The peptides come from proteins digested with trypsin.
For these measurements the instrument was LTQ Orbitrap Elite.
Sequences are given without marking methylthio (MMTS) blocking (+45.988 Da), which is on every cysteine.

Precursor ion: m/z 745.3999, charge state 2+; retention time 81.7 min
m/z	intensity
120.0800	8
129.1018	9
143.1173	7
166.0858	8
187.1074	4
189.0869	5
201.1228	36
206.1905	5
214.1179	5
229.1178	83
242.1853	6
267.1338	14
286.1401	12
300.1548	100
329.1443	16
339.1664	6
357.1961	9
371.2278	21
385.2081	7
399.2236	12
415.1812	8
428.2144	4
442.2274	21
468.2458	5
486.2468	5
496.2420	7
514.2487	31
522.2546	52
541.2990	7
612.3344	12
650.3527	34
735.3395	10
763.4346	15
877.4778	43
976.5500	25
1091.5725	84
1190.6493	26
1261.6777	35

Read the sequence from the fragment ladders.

Converting the precursor at m/z 745.3999 (2+) to neutral mass gives 1488.785 Da.

y-ion ladder, read starting at the C-terminus, from H2O plus a proton (19.018):
y1 166.0858: +147.0680 = F
y2 267.1338: +101.0480 = T
y ion 522.2546: +255.1208 = a gap that this step does not resolve
y ion 650.3527: +128.0981 = K
y ion 763.4346: +113.0819 = L/I
y ion 877.4778: +114.0432 = N
y ion 976.5500: +99.0722 = V
y ion 1091.5725: +115.0225 = D
y ion 1190.6493: +99.0768 = V
y ion 1261.6777: +71.0284 = A
Remaining mass between the last y ion and MH+: 228.11 = a gap that may be D + L/I, or E + V (this step gives no order)

Beginning at a proton (1.007), read the b ions from the N-terminus:
b2 229.1178: +228.1105 = a gap that may be D + L/I, or E + V, or M + P (this step gives no order)
b3 300.1548: +71.0370 = A
b4 399.2236: +99.0688 = V
b5 514.2487: +115.0251 = D

Putting the steps together: <228.1105>AVDVNLK<255.1208>TF. This is not a full sequence. Mass does not tell L from I, so L stands for either.

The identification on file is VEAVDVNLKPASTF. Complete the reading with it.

VE weighs 228.111, for the gap of 228.1105.
PAS weighs 255.122, for the gap of 255.1208.
Peptide mass: 1488.782 Da (calculated).

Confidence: very strong
Peak assignments: {"imm F": 120.0800, "y1": 166.0858, "internal-ST": 189.0869, "a2": 201.1228, "internal-VN": 214.1179, "b2": 229.1178, "internal-LK": 242.1853, "y2": 267.1338, "internal-AVD": 286.1401, "b3": 300.1548, "internal-DVN": 329.1443, "a4": 371.2278, "internal-AVDV": 385.2081, "b4": 399.2236, "internal-EAVD": 415.1812, "internal-VDVN": 428.2144, "internal-DVNL": 442.2274, "b5-H2O": 496.2420, "b5": 514.2487, "y5": 522.2546, "b12++": 612.3344, "y6": 650.3527, "y7": 763.4346, "y8": 877.4778, "y9": 976.5500, "y10": 1091.5725, "y11": 1190.6493, "y12": 1261.6777}